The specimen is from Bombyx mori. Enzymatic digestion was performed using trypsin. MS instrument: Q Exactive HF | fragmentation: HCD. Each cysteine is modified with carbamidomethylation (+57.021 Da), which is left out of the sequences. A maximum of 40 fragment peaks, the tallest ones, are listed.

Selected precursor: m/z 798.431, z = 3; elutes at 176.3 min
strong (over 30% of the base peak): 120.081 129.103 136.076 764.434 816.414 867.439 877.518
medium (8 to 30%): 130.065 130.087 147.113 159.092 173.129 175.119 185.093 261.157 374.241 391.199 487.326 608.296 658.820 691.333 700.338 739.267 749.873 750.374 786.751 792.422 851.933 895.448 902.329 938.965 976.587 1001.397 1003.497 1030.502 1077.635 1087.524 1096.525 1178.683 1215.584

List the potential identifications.
VPLHYAADYGQTTVLNYLLNK (0.99)

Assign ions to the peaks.
y1-H2O+ at 129.103 | y1-NH3+ at 130.087 | imm. Y at 136.076 | y1+ at 147.113 | y2+ at 261.157 | y3+ at 374.241 | internal-LNY at 391.199 | y4+ at 487.326 | b11++ at 608.296 | b12++ at 658.820 | b13-H2O++ at 700.338 | b14-H2O++ at 749.873 | b14-H2O++ isotope at 750.374 | y6+ at 764.434 | prec-H2O+++ at 792.422 | b8+ at 867.439 | y7+ at 877.518 | y8+ at 976.587 | b9+ at 1030.502 | y9+ at 1077.635 | b10+ at 1087.524 | y10+ at 1178.683 | b11+ at 1215.584

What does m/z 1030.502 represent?
What appears at m/z 1030.502 is b9+, namely the first 9 residues (VPLHYAADY), charge 1+.

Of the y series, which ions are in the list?
y1, y2, y3, y4, y6, y7, y8, y9 and y10.